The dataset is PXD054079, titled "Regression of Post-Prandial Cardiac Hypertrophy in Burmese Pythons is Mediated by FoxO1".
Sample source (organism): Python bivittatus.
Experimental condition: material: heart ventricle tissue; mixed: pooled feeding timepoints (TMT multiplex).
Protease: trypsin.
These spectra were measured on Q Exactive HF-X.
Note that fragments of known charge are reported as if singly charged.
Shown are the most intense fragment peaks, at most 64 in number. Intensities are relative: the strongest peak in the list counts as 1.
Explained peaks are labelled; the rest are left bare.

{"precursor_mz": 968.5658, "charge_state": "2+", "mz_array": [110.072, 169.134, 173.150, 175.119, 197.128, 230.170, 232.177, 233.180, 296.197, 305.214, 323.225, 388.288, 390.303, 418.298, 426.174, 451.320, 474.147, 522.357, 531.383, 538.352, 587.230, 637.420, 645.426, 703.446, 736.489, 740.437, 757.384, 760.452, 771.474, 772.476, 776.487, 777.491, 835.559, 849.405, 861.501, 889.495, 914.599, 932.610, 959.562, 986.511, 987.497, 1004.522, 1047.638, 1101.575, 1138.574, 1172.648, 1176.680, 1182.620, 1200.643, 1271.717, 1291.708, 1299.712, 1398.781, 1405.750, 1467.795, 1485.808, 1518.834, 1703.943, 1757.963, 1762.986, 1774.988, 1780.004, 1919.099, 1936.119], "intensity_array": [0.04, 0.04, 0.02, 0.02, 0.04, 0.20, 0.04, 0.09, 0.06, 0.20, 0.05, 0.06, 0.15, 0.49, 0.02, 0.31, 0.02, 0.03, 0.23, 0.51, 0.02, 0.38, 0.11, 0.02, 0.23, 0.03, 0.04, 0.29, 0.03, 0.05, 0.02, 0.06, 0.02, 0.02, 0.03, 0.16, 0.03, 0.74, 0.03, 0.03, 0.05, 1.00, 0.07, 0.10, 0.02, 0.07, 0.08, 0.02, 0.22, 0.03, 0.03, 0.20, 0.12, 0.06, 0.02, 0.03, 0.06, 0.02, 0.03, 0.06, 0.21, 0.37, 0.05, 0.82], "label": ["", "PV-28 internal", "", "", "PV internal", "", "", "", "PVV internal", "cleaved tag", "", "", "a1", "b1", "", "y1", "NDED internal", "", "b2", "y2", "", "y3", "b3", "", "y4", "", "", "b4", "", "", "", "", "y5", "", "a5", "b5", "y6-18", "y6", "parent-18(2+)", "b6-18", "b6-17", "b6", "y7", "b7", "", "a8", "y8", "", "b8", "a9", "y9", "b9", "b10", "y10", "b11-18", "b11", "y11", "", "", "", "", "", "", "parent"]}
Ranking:
#1 (+304.21)-LLNDEDPVVVSK(+304.21), 99%
Modified residues: a TMTpro tag on the N-terminus and a TMTpro tag on K12 | Calculated monoisotopic mass: 1935.1174 Da | Precursor error: -0.2 ppm | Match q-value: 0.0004 | Protein: Junction plakoglobin isoform X1 (JUP, A0A9F5IMR3) | Location: 153-164 | Protein's organism: Python bivittatus | Neutral mass: 1935.117 Da | Residues the ladder does not order: none